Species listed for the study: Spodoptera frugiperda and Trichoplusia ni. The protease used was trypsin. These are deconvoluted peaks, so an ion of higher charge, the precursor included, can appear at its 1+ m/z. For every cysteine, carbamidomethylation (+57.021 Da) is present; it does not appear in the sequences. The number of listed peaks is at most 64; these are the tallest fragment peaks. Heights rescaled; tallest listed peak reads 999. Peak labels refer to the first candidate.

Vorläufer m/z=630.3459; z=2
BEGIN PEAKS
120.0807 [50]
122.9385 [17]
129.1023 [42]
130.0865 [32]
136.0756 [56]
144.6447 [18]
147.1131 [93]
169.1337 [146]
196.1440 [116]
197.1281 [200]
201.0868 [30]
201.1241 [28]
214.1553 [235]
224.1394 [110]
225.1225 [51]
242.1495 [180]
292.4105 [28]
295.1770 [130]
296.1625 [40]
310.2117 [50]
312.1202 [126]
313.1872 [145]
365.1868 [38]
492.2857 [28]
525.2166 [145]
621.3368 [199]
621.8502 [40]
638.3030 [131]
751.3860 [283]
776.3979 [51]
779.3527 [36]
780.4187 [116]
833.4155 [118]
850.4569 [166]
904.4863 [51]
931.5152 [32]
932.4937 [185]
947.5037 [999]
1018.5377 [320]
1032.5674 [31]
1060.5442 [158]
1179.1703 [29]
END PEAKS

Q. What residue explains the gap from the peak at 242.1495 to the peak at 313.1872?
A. The gap comes to 71.0377. The residue that fits is alanine (A), residue mass 71.0371.

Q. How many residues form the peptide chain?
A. Its length is 11 residues.

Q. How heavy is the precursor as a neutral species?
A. 1258.677 Da, found by subtracting 1.00728 from the m/z and multiplying the difference by 2.

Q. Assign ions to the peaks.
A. 147.1131 (y1 +K), 365.1868 (y3 +SM), 525.2166 (y4 +C), 638.3030 (y5 +I), 751.3860 (y6 +L), 850.4569 (y7 +V), 947.5037 (y8 +P), 1018.5377 (y9 +A), 242.1495 (b2 +QL), 313.1872 (b3 +A), 129.1023 (y1-H2O), 130.0865 (y1-NH3), 833.4155 (y7-NH3), 224.1394 (b2-H2O), 225.1225 (b2-NH3), 295.1770 (b3-H2O), 296.1625 (b3-NH3), 492.2857 (b5-NH3), 214.1553 (a2), 621.3368 (prec-H2O++), 169.1337 (int PV-CO), 197.1281 (int PV), 310.2117 (int PVL)

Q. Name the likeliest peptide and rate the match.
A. QLAPVLICSMK (prob. 99%)

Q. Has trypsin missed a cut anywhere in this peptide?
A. No missed sites.

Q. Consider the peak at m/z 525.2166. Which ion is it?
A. The peak at m/z 525.2166 comes from y4, that is, the last 4 residues (CSMK), charge 1+.

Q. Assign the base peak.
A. For m/z 947.5037, the assignment is y8: the last 8 residues (PVLICSMK), charge 1+.

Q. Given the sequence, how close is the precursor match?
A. Calculation gives m/z 630.3462, hence an error of -0.4 ppm.